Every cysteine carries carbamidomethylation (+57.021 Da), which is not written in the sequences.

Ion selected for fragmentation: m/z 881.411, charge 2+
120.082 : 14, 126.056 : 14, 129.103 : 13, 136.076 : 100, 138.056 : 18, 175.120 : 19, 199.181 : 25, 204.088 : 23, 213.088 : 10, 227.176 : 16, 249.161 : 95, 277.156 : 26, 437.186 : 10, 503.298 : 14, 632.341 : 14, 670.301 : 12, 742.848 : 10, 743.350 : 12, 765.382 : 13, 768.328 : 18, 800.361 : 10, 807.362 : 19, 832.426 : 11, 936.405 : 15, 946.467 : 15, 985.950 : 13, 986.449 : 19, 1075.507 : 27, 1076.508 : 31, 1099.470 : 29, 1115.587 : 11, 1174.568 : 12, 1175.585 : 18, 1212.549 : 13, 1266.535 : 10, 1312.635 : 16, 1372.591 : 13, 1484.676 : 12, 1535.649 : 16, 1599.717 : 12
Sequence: IIYCLYEHCFSTR 99%
Modifications: only the fixed ones
Chemical formula: C79H116N20O22S2
Cleavages seen: 8 of 12
Measured neutral mass: 1760.807 Da
Order not fixed by the main ion series: C9-T12
Fragment assignments:
ion	m/z
F immonium	120.082
Y immonium	136.076
y1	175.120
a2	199.181
b2	227.176
internal IYC	437.186
y5	670.301
y11^2	768.328
y6	807.362
y7	936.405
y8	1099.470
y9	1212.549
y10	1372.591
y11	1535.649

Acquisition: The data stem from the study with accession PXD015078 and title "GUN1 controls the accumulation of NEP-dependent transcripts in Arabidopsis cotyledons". Sampled organism(s): Arabidopsis thaliana. The sample: strain: Col-0; genotype: wild type; material: seedlings (cotyledons); treatment: lincomycin; time: 6 days after sowing; extract: soluble protein fraction. Cleaved with trypsin. Tandem mass spectra were obtained on Q Exactive.